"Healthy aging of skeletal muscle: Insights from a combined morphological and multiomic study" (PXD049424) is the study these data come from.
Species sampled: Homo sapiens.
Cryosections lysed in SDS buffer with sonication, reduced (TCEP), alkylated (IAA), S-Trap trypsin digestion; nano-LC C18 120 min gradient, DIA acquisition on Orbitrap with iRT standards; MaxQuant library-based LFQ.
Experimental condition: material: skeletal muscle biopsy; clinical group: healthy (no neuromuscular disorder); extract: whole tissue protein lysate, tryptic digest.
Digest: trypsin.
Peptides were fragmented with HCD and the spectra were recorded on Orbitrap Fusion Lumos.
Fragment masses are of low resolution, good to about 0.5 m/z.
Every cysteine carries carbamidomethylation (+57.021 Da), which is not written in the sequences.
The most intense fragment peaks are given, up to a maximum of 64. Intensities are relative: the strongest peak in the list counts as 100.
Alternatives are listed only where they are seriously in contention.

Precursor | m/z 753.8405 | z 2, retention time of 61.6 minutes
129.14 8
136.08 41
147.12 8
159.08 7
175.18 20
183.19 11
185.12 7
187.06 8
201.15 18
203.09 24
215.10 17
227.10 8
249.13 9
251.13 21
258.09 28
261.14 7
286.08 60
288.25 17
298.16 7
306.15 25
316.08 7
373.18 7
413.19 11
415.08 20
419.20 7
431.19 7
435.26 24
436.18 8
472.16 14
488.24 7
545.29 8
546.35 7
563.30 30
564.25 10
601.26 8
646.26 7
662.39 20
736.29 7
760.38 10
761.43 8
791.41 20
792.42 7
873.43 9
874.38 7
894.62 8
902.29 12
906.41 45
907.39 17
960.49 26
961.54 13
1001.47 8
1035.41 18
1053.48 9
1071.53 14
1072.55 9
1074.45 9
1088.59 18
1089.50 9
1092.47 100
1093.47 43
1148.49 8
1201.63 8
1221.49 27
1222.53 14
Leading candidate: [Acetyl]-GDAEGEDEVQFLR [99%]
Precursor mass error: +2.0 ppm
Intensity explained: 57%
Backbone bonds with an ion: 11 of 12
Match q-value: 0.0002
Protein match: Ryanodine receptor 1 (RYR1, P21817)
Taxon: Homo sapiens
Measured neutral mass: 1505.666 Da
Matched peaks: 175.18: y1, 288.25: y2, 435.26: y3, 563.30: y4, 662.39: y5, 791.41: y6, 906.41: y7, 1035.41: y8, 1092.47: y9, 1221.49: y10, 215.10: b2, 286.08: b3, 415.08: b4, 472.16: b5, 601.26: b6, 545.29: y4-H2O, 1074.45: y9-H2O, 187.06: a2, 258.09: a3, 436.18: y3 M+1, 564.25: y4 M+1, 792.42: y6 M+1, 907.39: y7 M+1, 1093.47: y9 M+1, 1222.53: y10 M+1